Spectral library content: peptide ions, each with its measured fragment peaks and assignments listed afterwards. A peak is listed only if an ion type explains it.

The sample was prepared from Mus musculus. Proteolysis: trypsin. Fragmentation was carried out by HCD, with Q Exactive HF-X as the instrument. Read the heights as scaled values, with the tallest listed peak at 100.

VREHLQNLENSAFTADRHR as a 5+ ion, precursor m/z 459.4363
158.092 16 y1-NH3
175.119 100 y1
234.643 12 y3(2+)
378.198 23 y6(2+)
382.215 15 b6(2+)
385.218 10 b3
451.734 74 y7(2+)
522.274 17 b4
560.299 19 b9(2+)
587.797 32 y10(2+)
763.416 14 b6
877.452 8 b7
ID confidence: firm, 99%

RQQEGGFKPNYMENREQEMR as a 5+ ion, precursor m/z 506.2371
175.119 29 y1
285.167 32 b2
306.159 18 y2
385.230 12 a3
396.198 7 b3-NH3
413.225 34 b3
481.727 16 y7(2+)
546.247 33 y8(2+)
611.768 21 y9(2+)
662.636 25 y16(3+)
790.332 8 y12-NH3(2+)
798.847 100 y12(2+)
862.890 6 y13(2+)
945.422 3 y7-NH3
ID confidence: firm, 99%

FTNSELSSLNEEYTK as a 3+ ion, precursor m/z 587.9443
129.102 65 y1-H2O
136.076 56 Y immonium
147.113 42 y1
173.129 38 internal-LS-CO
201.123 18 internal-LS
202.082 22 internal-NS
221.129 27 a2
244.093 25 internal-NE
248.161 32 y2
249.124 18 b2
313.115 11 internal-NSE-H2O
331.125 18 internal-NSE
363.166 10 b3
373.135 24 internal-NEE
411.224 41 y3
432.184 14 b4-H2O
444.211 9 internal-NSEL
450.200 10 b4
540.266 28 y4
561.227 21 b5-H2O
579.239 27 b5
651.296 10 y5-H2O
669.309 34 y5
674.314 11 b6-H2O
692.326 15 b6
766.325 22 y6-NH3
783.351 100 y6
896.436 22 y7
966.448 7 y8-NH3
983.468 24 y8
1070.499 17 y9
ID confidence: firm, 99%